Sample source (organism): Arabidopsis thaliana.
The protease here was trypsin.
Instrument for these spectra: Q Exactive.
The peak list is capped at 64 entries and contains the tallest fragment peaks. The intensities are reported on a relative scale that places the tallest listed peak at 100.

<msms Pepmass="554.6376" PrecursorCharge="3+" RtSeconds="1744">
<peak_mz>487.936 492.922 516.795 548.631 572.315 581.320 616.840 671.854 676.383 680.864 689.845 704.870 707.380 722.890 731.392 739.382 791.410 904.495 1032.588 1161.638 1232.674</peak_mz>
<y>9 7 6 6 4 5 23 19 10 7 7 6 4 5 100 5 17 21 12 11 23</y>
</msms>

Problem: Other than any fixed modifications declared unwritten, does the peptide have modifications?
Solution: No, none.

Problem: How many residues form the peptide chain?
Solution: It contains 14 residues.

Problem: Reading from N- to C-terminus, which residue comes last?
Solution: Arginine, R.

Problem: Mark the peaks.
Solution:
676.383: y5
791.410: y6 +D
904.495: y7 +L
1032.588: y8 +K
516.795: y8²⁺
1161.638: y9 +E
581.320: y9²⁺
1232.674: y10 +A
616.840: y10²⁺
680.864: y11²⁺ +Q
731.392: y12²⁺ +T
572.315: y9-H2O²⁺
548.631: precursor-H2O³⁺

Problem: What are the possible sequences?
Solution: {"TVTQAEKLDEMLKR": 0.99}